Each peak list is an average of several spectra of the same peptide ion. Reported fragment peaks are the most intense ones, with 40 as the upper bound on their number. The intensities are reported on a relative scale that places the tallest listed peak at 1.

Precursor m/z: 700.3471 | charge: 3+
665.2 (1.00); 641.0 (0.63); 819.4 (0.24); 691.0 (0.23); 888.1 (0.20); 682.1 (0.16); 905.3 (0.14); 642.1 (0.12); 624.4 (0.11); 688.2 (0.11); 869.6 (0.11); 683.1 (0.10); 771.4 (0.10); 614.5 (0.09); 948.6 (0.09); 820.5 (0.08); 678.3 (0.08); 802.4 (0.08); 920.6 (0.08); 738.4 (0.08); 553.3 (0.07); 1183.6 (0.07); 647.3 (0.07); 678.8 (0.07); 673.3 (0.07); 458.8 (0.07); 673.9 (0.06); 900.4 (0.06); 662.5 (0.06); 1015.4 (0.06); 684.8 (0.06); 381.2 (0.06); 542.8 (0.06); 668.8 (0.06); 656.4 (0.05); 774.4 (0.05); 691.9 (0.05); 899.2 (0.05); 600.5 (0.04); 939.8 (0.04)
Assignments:
mz,ion
553.3,y5+
624.4,y6+
771.4,y7+
900.4,y8+
1015.4,y9+
1183.6,y11+
641.0,y12++
888.1,y16++
819.4,b7+
458.8,b8++
542.8,b10++
600.5,b11++
665.2,b12++
738.4,b13++
899.2,b16++
948.6,b17++
802.4,b7-NH3+
678.3,a6+
820.5,b7+ isotope
Peptide call: NPLPHM[Oxidation]LPPADEFASYVGK (99%)
Elemental formula: C96H143N23O28S
Calculated monoisotopic mass: 2098.0194 Da
Bond coverage: 10 of 18
Protein: Probable 3-mercaptopyruvate sulfurtransferase (tum1, Q9USJ1)
Species: Schizosaccharomyces pombe
Order not fixed by the main ion series: N1-L3, P4-L7, P9-A10, S15-Y16, G18-K19

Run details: organism=Schizosaccharomyces pombe. Fragmentation: CID. MS2 resolution: low (0.5 m/z tolerance).